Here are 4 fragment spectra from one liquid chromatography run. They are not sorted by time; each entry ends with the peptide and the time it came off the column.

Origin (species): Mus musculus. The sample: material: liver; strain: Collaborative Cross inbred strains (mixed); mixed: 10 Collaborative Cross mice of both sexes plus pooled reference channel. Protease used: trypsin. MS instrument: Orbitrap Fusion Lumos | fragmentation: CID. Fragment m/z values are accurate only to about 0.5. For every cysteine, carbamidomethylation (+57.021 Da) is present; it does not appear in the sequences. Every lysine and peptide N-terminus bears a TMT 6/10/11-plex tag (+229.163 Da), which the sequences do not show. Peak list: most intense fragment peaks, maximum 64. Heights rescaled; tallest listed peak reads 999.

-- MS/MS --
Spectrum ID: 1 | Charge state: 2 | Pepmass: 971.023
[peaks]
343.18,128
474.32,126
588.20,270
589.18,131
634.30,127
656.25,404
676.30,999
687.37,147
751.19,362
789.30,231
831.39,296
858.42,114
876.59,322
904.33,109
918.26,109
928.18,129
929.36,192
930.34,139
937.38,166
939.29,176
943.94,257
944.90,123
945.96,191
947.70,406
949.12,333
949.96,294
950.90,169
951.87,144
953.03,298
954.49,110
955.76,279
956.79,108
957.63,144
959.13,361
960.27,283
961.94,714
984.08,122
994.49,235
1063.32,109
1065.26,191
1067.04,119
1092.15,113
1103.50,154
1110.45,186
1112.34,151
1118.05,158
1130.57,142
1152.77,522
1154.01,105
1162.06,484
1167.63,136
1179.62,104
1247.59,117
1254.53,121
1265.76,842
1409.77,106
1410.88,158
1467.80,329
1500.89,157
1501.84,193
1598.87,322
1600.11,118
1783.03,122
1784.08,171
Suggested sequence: LMSDLSAYGSSIQALR
Est. probability: 0.99
Alternative assignments: nothing close
Marked peaks: b1+ at 343.18 | b2+ at 474.32 | b4+ at 676.30 | y6+ at 687.37 | b5+ at 789.30 | y8+ at 831.39 | b6-H2O+ at 858.42 | b6+ at 876.59 | b7-H2O+ at 929.36 | b7-H2O+ isotope at 930.34 | b7+ at 947.70 | prec-H2O++ at 961.94 | y9+ at 994.49 | b8+ at 1110.45 | y11+ at 1152.77 | b9+ at 1167.63 | b10+ at 1254.53 | y12+ at 1265.76 | y14+ at 1467.80 | y15+ at 1598.87
RT: 108.5 min

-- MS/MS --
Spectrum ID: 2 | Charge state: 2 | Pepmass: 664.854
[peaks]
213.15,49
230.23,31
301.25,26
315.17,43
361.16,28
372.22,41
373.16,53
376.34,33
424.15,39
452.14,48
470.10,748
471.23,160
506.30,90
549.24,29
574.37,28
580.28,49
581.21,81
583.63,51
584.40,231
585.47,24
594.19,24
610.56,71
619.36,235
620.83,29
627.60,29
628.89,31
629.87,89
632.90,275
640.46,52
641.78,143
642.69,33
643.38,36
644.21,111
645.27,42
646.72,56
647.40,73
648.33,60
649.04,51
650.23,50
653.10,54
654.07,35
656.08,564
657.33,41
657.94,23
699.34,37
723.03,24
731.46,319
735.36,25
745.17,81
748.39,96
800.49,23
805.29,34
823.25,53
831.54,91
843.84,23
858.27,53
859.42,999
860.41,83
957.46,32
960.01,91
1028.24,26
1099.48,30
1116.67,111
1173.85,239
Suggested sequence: AAVLFQPCGH
Est. probability: 0.99
Alternative assignments: nothing close
Marked peaks: y2+ at 213.15 | b1+ at 301.25 | b2+ at 372.22 | y4-H2O+ at 452.14 | y4+ at 470.10 | y5-NH3+ at 581.21 | b4+ at 584.40 | b4+ isotope at 585.47 | prec-H2O++ at 656.08 | b5+ at 731.46 | y6+ at 745.17 | a6+ at 831.54 | y7+ at 858.27 | b6+ at 859.42 | b6+ isotope at 860.41 | y8+ at 957.46 | b8-NH3+ at 1099.48 | b8+ at 1116.67
RT: 34.9 min

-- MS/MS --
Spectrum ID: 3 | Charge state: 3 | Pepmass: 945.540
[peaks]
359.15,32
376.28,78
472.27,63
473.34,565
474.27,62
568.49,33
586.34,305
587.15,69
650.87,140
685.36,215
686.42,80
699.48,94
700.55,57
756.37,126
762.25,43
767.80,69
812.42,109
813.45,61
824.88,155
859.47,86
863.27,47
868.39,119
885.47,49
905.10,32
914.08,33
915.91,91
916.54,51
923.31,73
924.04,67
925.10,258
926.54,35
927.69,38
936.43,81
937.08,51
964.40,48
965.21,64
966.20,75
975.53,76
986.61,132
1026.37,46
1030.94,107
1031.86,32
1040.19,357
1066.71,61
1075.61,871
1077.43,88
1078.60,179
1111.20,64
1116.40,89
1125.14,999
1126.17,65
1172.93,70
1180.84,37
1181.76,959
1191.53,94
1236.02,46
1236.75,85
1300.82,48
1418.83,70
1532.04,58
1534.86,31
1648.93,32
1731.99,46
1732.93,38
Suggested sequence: VKPECLDAYNSLTEAVLPK
Est. probability: 0.99
Alternative assignments: nothing close
Marked peaks: y1-NH3+ at 359.15 | y1+ at 376.28 | y2+ at 473.34 | y2+ isotope at 474.27 | y3+ at 586.34 | y3+ isotope at 587.15 | y10++ or b7++ at 650.87 | y4+ at 685.36 | y5+ at 756.37 | b10++ at 824.88 | b11-H2O++ at 859.47 | b11++ or y6-NH3+ at 868.39 | y6+ at 885.47 | b12-H2O++ at 915.91 | b12++ at 925.10 | b13++ at 975.53 | y7+ at 986.61 | y16++ at 1026.37 | b14-H2O++ at 1030.94 | b14++ at 1040.19 | b16-H2O++ or b16-NH3++ at 1116.40 | b16++ at 1125.14 | b17++ at 1181.76 | b10+ at 1648.93
RT: 108.0 min

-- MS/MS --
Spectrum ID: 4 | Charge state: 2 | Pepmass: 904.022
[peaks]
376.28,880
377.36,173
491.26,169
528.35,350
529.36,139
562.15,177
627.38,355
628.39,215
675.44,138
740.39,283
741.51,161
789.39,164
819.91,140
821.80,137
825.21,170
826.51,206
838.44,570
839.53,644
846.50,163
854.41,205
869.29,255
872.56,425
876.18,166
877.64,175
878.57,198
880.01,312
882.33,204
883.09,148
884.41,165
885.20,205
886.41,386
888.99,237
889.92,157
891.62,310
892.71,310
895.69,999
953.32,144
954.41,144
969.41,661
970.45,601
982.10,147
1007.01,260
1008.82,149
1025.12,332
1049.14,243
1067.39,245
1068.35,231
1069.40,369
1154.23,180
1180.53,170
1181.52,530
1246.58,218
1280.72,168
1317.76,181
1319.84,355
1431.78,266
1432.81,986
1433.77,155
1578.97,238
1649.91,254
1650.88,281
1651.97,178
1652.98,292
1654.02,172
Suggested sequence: GLQVLNDYLADK
Est. probability: 0.99
Alternative assignments: nothing close
Marked peaks: y1+ at 376.28 | y1+ isotope at 377.36 | y2+ at 491.26 | b3+ at 528.35 | b3+ isotope at 529.36 | b4+ at 627.38 | y4+ at 675.44 | b5+ at 740.39 | b5+ isotope at 741.51 | a6+ at 826.51 | y5+ at 838.44 | b6+ at 854.41 | b7+ at 969.41 | y8+ at 1180.53 | b11+ at 1431.78
RT: 101.5 min